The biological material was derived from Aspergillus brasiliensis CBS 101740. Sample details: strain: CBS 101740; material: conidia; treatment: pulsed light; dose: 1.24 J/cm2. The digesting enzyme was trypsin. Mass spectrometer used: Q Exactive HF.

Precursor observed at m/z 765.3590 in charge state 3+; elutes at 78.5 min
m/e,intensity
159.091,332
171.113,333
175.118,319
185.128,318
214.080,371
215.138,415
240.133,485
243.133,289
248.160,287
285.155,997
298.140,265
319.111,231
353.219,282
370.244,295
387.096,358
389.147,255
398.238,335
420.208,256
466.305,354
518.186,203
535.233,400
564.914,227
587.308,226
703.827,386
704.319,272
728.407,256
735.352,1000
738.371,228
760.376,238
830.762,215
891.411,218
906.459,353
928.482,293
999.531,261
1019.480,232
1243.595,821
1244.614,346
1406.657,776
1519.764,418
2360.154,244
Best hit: GSIEDC(cam)LLYDEAEAYKYVR (good, 90%)
PTMs: carbamidomethylation on C6; Monoisotopic mass: 2293.0573 Da; Error: -0.9 ppm; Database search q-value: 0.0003; Neutral mass: 2293.055 Da
Matched peaks:
  1243.60 y10
  1406.66 y11
  240.13 b3-H2O
  1519.76 y12
  703.83 y11++
  175.12 y1
  928.48 y7
  999.53 y8
  728.41 y5
  389.15 internal-DC(cam)L
  760.38 y12++